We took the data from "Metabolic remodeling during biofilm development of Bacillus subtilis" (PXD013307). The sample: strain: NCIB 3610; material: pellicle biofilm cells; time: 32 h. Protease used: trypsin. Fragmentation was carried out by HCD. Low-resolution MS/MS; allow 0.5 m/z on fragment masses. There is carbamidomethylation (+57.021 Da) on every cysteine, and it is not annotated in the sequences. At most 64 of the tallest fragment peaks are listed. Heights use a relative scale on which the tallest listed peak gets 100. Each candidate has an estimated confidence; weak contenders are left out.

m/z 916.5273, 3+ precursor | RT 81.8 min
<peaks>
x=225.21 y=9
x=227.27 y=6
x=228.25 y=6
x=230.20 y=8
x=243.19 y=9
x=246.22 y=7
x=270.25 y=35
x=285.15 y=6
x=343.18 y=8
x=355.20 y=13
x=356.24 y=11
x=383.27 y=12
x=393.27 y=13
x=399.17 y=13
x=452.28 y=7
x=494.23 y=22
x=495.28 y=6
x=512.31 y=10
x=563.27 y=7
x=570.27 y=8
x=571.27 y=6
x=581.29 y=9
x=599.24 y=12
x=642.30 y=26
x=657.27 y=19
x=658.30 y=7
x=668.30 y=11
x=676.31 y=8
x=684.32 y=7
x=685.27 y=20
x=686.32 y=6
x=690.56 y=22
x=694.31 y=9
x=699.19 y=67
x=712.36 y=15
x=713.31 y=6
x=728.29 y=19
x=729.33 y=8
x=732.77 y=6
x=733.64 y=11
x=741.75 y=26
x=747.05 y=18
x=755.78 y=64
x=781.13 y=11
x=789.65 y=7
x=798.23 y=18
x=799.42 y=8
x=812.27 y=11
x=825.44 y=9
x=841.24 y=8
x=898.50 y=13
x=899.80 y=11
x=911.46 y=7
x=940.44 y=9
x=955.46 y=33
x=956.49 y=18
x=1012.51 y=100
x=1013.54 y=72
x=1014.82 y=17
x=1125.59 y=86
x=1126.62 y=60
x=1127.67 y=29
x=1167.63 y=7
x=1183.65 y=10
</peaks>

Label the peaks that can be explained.
y2 +VK at 246.22, y3 +F at 393.27, y4 +T at 494.23, y5 +Y at 657.27, y6 +A at 728.29, y8 +GL at 898.50, y9 +G at 955.46, y10 +G at 1012.51, y11 +I at 1125.59, y11++ at 563.27, y13++ +LI at 676.31, y14++ +N at 733.64, y22++ at 1183.65, b3 +IGV at 270.25, b4 +I at 383.27, b5 +E at 512.31, b6 +S at 599.24, b7 +L at 712.36, b8 +L at 825.44, b9 +D at 940.44, b11 +KV at 1167.63, b13++ +DN at 699.19, b14++ +L at 755.78, b15++ +I at 812.27, b6-H2O at 581.29, b7-H2O at 694.31, a4 at 355.20, y4 isotope at 495.28, y5 isotope at 658.30, b7 isotope at 713.31, y6 isotope at 729.33, y9 isotope at 956.49, y10 isotope at 1013.54, y11 isotope at 1126.62

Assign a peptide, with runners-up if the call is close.
IGVIESLLDKVDNLIIGGGLAYTFVK - high, 99%

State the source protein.
Phosphoglycerate kinase (pgk, P40924), residues 202 to 227.